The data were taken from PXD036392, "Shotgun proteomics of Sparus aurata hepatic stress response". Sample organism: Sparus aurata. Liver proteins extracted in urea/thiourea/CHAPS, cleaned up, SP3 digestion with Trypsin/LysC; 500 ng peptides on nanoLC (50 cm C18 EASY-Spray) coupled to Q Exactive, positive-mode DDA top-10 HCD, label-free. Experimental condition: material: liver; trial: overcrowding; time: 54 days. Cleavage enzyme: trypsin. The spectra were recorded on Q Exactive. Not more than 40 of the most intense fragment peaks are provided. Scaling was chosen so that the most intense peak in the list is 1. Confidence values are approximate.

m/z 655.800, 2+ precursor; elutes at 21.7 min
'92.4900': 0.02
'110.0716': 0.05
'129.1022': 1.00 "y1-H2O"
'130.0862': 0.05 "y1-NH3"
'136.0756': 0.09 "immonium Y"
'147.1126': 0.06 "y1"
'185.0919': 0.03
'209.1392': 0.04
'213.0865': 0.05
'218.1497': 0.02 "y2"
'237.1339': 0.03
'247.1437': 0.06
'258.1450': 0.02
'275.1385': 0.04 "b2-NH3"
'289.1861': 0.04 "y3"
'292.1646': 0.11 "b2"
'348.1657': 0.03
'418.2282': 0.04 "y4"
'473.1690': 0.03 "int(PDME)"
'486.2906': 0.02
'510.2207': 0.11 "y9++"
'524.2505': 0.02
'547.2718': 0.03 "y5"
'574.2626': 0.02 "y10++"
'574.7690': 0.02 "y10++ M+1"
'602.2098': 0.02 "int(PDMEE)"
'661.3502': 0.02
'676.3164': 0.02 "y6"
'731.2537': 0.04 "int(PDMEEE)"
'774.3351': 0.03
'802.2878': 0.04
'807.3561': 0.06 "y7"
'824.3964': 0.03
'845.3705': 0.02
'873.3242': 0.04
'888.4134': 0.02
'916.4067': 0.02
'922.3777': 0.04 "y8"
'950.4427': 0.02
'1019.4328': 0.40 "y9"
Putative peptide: YKPDMEEEAAK, probability 99%
Mods: none | Matched intensity: 79% | Bond coverage: 10 of 10 | Protein: Proteasome subunit beta (PSMB7, A0A671XMX3) | Taxon: Sparus aurata | Precursor neutral mass: 1309.585 Da | Order not fixed by the main ion series: none